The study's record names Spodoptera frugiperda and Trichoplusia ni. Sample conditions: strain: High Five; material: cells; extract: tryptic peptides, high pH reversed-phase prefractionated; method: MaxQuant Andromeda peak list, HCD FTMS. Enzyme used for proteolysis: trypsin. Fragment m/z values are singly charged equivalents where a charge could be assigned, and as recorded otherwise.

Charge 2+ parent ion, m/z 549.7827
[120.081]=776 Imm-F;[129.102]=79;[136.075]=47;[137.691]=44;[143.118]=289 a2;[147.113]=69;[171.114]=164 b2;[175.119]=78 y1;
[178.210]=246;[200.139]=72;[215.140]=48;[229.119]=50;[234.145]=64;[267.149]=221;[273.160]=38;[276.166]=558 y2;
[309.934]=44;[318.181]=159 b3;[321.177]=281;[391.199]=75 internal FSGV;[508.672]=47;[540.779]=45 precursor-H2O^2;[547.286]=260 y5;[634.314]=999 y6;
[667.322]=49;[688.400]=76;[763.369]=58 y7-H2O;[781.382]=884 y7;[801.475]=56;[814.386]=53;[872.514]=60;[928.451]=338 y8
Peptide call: GLFFSGVDTR (confident)
Molecular formula: C50H75N13O15; Bonds covered: 6 of 9; Observed mass: 1097.551 Da; Order taken from the database: G1-L2, G6-D8